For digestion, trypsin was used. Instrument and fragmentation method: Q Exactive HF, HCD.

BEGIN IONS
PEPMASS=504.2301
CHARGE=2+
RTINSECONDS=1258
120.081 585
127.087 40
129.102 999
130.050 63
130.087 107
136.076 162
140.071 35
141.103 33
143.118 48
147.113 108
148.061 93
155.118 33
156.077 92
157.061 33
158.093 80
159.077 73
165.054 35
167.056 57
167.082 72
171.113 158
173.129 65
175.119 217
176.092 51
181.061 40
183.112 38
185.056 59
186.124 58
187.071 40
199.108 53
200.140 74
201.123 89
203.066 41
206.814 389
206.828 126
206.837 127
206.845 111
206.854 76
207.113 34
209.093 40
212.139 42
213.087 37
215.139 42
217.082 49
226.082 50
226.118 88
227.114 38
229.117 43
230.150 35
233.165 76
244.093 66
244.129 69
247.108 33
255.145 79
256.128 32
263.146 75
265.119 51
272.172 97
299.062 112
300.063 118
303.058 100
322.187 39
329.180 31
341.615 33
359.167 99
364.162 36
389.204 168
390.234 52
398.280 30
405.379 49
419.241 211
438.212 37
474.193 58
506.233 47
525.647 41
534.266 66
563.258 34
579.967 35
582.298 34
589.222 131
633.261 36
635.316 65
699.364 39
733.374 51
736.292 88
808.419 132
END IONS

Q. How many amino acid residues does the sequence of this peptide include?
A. Its length is 8 residues.

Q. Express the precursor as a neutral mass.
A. 1006.446 Da. Working: subtract the proton mass 1.00728 from the m/z, then multiply by 2.

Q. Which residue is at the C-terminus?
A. Arginine [R].

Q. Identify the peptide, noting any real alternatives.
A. DDSRDFPR
Probability: 0.98

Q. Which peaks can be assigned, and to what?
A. y1 = 175.119, y2 = 272.172, y3 = 419.241, y4 = 534.266, y6++ = 389.204, b4 = 474.193, b5 = 589.222, b6 = 736.292, y1-NH3 = 158.093, y2-NH3 = 255.145, a2 = 203.066, int DSR = 359.167, int SRDF = 506.233, imm. F = 120.081

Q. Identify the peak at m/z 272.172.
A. m/z: 272.172 | Ion: y2 | Description: the last 2 residues (PR), charge 1+

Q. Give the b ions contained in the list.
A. b4, b5 and b6.

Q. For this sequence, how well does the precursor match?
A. The m/z should be 504.2307 in theory, so the error is -1.2 ppm.

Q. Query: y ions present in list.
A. y1, y2, y3, y4 and y6.